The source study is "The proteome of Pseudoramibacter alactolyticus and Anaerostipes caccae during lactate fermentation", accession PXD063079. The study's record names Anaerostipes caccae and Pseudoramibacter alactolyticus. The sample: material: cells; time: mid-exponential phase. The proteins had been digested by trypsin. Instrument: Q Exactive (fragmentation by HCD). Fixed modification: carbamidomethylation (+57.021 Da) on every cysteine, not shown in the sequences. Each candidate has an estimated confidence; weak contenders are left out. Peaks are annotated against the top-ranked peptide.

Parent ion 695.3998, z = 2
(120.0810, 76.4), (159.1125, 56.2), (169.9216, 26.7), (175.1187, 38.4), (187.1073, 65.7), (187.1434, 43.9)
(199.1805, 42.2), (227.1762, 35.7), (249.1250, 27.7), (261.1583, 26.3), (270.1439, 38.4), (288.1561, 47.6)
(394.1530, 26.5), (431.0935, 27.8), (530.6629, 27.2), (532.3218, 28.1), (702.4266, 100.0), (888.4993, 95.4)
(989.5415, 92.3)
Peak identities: 120.08: imm. F; 159.11: a2; 175.12: y1; 187.11: b2; 261.16: FI internal; 270.14: b3-H2O; 288.16: b3; 532.32: y4; 702.43: y6; 888.50: y7; 989.54: y8
Call: SVTITWGLPFIR
Match confidence: 99%
Molecular formula: C67H104N16O16
Theoretical neutral mass: 1388.7816 Da
Share of listed intensity explained: 72%
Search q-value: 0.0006
Species: Pseudoramibacter alactolyticus
Observed mass: 1388.785 Da